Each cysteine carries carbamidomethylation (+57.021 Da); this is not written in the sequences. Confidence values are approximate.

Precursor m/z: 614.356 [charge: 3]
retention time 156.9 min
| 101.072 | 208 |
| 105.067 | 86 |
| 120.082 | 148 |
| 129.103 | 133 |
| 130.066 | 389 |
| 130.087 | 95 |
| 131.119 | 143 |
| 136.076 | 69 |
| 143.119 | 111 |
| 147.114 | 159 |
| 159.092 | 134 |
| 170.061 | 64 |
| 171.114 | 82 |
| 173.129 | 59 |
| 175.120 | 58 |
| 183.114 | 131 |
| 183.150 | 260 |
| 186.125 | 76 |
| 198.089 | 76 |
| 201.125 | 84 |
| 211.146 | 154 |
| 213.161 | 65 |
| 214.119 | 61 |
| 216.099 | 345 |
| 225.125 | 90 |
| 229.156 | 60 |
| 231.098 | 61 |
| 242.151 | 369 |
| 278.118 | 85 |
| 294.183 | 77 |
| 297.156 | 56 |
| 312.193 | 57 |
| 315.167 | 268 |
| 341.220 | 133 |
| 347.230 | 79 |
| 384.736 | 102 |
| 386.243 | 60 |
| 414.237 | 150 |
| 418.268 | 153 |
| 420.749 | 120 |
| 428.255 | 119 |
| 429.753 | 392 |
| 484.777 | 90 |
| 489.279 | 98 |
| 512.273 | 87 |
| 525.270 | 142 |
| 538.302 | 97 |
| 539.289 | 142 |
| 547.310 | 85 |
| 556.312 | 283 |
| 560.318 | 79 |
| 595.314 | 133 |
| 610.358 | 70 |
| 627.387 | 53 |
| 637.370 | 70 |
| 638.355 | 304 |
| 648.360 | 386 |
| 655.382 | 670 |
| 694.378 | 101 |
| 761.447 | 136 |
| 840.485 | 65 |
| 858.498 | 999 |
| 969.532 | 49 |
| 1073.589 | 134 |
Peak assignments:
  101.072 immonium Q
  129.103 y1-18
  130.087 y1-17
  147.114 y1
  183.150 int(PL-28)
  186.125 int(NV-28)
  198.089 int(TN-18)
  201.125 y4-17^2
  211.146 int(PL)
  213.161 int(VL)
  214.119 int(NV)
  216.099 int(TN)
  225.125 b2-17
  229.156 y2-17
  231.098 int(TQ[Deamidated])
  242.151 b2
  294.183 int(PLT-18)
  297.156 int(VTN-18)
  312.193 int(PLT)
  315.167 int(VTN)
  341.220 b3
  347.230 y3
  414.237 int(VTNV)
  418.268 y4
  420.749 y8-18^2
  428.255 int(TNVL)
  429.753 y8^2
  484.777 y9-18^2
  512.273 int(PLTQ[Deamidated]A)
  538.302 b5-18
  539.289 b5-17
  547.310 y5
  556.312 b5
  627.387 a6
  637.370 b6-18
  638.355 b6-17
  648.360 y6
  655.382 b6
  761.447 y7
  840.485 y8-18
  858.498 y8
  969.532 y9-17
  1073.589 y10
Matches:
1) LQVTNVLSQPLTQ[Deamidated]ATVK (prob. 0.99)
Modified residues: deamidation on Q13
Formula: C81H141N21O27
Calculated mass: 1840.0306 Da
Intensity explained: 76%
Bonds covered: 12 of 16
Protein: Dolichyl-diphosphooligosaccharide--protein glycosyltransferase subunit 2 (RPN2, P04844)
Residues: 290-306
Measured neutral mass: 1840.046 Da

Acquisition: The sample was obtained from Homo sapiens. The sample: method: Q Exactive, LC-MS/MS. The protein sample was treated with trypsin for digestion. Fragmentation type: HCD.